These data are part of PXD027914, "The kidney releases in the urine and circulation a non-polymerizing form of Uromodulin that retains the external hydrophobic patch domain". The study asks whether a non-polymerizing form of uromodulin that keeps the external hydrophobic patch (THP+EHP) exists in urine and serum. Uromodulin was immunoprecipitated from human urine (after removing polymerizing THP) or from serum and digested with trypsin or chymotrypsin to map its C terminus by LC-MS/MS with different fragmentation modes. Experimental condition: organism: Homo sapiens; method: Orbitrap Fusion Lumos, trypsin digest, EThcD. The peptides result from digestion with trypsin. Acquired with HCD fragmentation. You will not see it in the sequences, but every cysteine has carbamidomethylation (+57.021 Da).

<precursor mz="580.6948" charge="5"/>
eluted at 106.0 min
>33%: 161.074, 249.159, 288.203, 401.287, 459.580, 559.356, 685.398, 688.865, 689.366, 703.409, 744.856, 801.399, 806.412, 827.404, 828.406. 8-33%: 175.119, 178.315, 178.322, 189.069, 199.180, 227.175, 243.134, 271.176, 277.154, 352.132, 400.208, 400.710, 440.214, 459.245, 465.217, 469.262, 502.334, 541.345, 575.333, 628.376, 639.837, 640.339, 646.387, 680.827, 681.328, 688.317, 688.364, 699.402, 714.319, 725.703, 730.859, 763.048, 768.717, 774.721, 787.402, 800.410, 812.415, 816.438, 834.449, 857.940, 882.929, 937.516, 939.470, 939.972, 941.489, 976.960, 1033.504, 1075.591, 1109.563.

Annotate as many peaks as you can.
y1 at 175.12 | y2 at 288.20 | y3 at 401.29 | y4 at 502.33 | y5 at 559.36 | y6 at 646.39 | y7 at 703.41 | y8 at 834.45 | y10 at 1075.59 | y21+++ at 774.72 | y22+++ at 812.42 | b2 at 189.07 | b3 at 352.13 | b4 at 465.22 | b17++ at 976.96 | b18++ at 1033.50 | y2-NH3 at 271.18 | y5-H2O at 541.35 | y6-H2O at 628.38 | y7-H2O at 685.40 | y8-H2O at 816.44 | a2 at 161.07

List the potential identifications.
{"GMYLLEEDTKEAAHHVQLMGSGTILR": "99%"}

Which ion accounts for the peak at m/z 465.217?
The ion observed at m/z 465.217 is b4. It represents the first 4 residues (GMYL), charge 1+.

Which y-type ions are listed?
y1, y2, y3, y4, y5, y6, y7, y8, y10, y21 and y22.

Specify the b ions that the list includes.
b2, b3, b4, b17 and b18.

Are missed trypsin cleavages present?
1 (after K10).